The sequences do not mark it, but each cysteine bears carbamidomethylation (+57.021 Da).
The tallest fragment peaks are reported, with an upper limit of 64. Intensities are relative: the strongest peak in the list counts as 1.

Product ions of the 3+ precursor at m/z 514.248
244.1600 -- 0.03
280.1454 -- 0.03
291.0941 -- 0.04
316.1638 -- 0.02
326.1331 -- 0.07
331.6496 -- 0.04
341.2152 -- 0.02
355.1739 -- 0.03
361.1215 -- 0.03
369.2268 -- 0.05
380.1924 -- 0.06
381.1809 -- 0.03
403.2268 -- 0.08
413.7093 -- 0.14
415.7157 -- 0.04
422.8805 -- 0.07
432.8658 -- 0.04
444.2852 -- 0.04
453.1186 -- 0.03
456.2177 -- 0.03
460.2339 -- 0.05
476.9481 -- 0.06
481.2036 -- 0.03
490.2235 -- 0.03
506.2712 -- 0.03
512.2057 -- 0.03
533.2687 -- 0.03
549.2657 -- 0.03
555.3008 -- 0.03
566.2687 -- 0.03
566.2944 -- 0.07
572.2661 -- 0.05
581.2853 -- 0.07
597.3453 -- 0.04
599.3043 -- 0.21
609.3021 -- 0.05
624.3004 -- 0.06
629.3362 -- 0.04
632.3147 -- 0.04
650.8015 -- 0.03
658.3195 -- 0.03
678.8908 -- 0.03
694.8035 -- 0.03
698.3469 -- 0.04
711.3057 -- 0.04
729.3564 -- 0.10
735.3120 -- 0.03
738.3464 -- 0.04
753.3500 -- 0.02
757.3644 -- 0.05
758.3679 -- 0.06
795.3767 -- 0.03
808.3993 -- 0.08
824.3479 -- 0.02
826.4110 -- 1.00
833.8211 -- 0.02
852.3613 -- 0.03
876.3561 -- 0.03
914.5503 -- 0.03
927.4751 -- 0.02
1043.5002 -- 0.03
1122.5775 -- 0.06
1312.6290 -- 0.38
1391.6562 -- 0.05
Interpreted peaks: y3 403.2268, y4 566.2944, y5 729.3564, y6 826.4110, y6 2+ 413.7093, y8 2+ 506.2712, y10 2+ 599.3043, y11 1312.6290, y4-NH3 549.2657, y6-H2O 808.3993, y9-H2O 1122.5775, b3-H2O 326.1331, b5-H2O 512.2057
Best match: EVDGEGKPYYEVR (confidence 99%)
Mods: none
Chemical formula: C68H101N17O24
Theoretical neutral mass: 1539.7205 Da
Explained intensity: 54%
Bonds covered: 7 of 12
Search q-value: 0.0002
From protein: Dipeptidyl peptidase 3 (DPP3, Q9NY33)
Location: 203-215
Stretches of unproven order: E1-V2, G4-E5, G6-K7, E11-R13

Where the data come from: Taxonomy: Homo sapiens. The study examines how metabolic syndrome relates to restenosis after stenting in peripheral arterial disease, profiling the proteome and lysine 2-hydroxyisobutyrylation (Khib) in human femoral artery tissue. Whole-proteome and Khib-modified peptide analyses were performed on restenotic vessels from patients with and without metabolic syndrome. Digest: trypsin. Analysis was carried out on timsTOF Pro. Note that fragments of known charge are reported as if singly charged.